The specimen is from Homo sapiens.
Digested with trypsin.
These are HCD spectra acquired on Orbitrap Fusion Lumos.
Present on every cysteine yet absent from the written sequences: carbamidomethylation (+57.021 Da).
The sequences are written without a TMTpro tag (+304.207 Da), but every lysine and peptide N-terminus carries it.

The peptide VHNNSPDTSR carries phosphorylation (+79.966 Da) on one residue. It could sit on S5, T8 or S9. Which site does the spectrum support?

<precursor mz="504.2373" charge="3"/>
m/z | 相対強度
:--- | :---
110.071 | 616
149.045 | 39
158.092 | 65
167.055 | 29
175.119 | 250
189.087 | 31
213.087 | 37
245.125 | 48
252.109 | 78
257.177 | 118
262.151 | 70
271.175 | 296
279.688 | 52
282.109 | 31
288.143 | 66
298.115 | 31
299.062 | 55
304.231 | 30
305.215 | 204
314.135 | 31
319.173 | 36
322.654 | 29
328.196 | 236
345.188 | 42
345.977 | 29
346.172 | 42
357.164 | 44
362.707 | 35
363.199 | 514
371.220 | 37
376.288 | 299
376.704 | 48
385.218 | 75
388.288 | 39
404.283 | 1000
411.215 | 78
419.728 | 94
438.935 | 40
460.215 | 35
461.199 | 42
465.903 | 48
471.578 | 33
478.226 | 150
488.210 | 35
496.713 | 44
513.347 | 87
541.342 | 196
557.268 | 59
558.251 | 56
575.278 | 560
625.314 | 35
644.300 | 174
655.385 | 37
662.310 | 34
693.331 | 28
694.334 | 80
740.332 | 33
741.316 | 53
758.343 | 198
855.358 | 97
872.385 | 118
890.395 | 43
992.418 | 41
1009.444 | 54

S5 carries the modification: VHNNS[+79.9663]PDTSR. ion(s): y3 at 363.199, y4 at 478.226 and y5 at 575.278 | fits: S5 | does not fit: T8. y3 at 363.199, y4 at 478.226 and y5 at 575.278 will fit S5 but will not fit S9.

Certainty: near certain, 99%
What each peak is:
  175.119 y1
  262.151 y2
  363.199 y3
  478.226 y4
  575.278 y5
  288.143 y5^2
  404.283 b1
  541.342 b2
  271.175 b2^2
  655.385 b3
  328.196 b3^2
  385.218 b4^2
  158.092 y1-17
  245.125 y2-17
  345.188 y3-18
  346.172 y3-17
  460.215 y4-18
  461.199 y4-17
  557.268 y5-18
  558.251 y5-17
  644.300 y6-98
  322.654 y6-98^2
  758.343 y7-98
  872.385 y8-98
  1009.444 y9-98
  376.704 b4-17^2
  419.728 b5-98^2
  376.288 a1
  513.347 a2
  471.578 prec-98^3
  189.087 int. TS
  213.087 int. PD
  252.109 int. HN
  314.135 int. PDT
  110.071 imm H
  305.215 tag ion